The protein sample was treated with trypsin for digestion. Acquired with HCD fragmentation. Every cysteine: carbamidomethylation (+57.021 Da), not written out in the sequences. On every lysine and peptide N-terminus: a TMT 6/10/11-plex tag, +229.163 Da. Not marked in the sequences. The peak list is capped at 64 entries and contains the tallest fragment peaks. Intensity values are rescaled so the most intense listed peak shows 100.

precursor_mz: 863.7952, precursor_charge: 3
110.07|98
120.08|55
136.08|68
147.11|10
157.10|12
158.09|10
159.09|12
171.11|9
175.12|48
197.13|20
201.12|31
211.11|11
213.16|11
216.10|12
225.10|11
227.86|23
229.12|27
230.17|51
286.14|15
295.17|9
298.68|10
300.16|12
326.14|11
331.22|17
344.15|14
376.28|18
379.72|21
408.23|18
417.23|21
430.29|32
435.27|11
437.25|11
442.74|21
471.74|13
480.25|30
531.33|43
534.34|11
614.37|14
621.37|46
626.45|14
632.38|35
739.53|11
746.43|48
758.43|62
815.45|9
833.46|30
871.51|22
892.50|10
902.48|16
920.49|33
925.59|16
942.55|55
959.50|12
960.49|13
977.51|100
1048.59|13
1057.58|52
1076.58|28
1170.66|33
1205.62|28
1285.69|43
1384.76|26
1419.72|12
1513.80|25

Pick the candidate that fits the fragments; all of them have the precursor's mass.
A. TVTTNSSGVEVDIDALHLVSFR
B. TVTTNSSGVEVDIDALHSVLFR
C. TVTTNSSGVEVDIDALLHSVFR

B, namely TVTTNSSGVEVDIDALHSVLFR. Series b and y, matched ions: 22 for A, 24 for B and 21 for C.

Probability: 0.99
Annotation: Imm-H at 110.07, Imm-F at 120.08, internal GV at 157.10, y1-NH3 at 158.09, y1 at 175.12, internal VT at 201.12, internal VE-H2O at 211.11, internal VL at 213.16, internal TN at 216.10, internal HS at 225.10, internal VE at 229.12, whole tag at 230.17, internal GVE at 286.14, internal IDA at 300.16, internal EVD-H2O at 326.14, b1 at 331.22, internal EVD at 344.15, y6^2+ at 379.72, b2 at 430.29, y3 at 435.27, internal LHSV at 437.25, b3 at 531.33, y4 at 534.34, b4-H2O at 614.37, y5 at 621.37, b4 at 632.38, b5 at 746.43, y6 at 758.43, b6-H2O at 815.45, b6 at 833.46, y7 at 871.51, a7 at 892.50, b7-H2O at 902.48, b7 at 920.49, y8 at 942.55, b8-H2O at 959.50, b8-NH3 at 960.49, b8 at 977.51, a9 at 1048.59, y9 at 1057.58, b9 at 1076.58, y10 at 1170.66, b10 at 1205.62, y11 at 1285.69, y12 at 1384.76, b12 at 1419.72, y13 at 1513.80